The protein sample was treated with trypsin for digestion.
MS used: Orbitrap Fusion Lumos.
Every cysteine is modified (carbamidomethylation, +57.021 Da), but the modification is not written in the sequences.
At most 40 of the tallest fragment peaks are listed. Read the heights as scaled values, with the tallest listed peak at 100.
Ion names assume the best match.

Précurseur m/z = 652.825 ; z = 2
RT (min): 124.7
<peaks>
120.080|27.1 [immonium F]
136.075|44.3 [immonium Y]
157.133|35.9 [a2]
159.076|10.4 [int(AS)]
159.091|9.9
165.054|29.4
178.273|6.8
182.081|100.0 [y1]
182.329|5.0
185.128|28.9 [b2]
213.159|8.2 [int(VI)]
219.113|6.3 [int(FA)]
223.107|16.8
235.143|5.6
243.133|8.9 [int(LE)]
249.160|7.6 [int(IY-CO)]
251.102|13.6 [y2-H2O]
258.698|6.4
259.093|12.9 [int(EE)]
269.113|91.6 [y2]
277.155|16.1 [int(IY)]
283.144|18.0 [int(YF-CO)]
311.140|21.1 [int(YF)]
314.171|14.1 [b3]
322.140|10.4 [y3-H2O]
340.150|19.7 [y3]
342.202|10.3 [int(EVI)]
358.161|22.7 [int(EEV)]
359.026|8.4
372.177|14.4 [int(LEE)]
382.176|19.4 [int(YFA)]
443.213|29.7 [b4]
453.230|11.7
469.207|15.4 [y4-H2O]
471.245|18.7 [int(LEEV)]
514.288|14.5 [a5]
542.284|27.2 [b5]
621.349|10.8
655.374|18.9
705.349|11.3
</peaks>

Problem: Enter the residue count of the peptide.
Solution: 11 amino acid residues.

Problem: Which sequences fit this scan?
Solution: ALEEVIYFASY - confident, 99%

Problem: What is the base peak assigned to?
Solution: The peak at m/z 182.081 is y1: the last residue (Y), charge 1+.

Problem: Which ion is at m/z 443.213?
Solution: Ion b4 is the peak at m/z 443.213: the first 4 residues (ALEE), charge 1+.